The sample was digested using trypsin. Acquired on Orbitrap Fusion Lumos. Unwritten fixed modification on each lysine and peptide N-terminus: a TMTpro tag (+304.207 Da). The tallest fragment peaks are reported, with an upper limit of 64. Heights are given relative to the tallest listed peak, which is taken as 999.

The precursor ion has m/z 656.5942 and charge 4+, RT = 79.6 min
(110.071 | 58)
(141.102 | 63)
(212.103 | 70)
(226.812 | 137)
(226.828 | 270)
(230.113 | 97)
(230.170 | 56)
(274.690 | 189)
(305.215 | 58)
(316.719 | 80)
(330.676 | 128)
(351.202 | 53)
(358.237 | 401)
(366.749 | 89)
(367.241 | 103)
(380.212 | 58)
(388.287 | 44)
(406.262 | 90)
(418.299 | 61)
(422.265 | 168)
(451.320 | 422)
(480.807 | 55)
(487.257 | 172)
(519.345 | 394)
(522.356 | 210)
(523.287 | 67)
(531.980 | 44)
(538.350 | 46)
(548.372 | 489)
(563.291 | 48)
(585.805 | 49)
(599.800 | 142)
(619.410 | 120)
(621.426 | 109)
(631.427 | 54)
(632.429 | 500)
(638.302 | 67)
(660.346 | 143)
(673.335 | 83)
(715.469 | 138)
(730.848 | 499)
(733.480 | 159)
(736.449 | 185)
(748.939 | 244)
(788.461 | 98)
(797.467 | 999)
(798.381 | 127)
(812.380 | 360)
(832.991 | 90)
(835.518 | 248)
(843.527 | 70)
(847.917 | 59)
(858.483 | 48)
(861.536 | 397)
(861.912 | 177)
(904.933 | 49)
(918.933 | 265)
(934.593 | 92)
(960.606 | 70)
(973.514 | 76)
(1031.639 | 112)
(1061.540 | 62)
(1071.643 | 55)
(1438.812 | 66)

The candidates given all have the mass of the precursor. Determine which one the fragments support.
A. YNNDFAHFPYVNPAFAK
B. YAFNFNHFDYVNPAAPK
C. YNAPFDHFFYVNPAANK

(B)

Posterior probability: 0.99
Ion assignments: 451.320 (y1), 548.372 (y2), 274.690 (y2²⁺), 619.410 (y3), 1061.540 (b6), 599.800 (b7²⁺), 673.335 (b8²⁺), 730.848 (b9²⁺), 812.380 (b10²⁺), 861.912 (b11²⁺), 918.933 (b12²⁺), 110.071 (imm. H), 305.215 (tag ion)
Likely also present: TLLTQVAPPGVTAHVVDVAK (4+, m/z 656.90): 519.345 (b2), 522.356 (y2), 621.426 (y3), 632.429 (b3), 733.480 (b4), 736.449 (y4), 835.518 (y5), 861.536 (b5), 934.593 (y6), 960.606 (b6), 1031.639 (b7), 1071.643 (y7)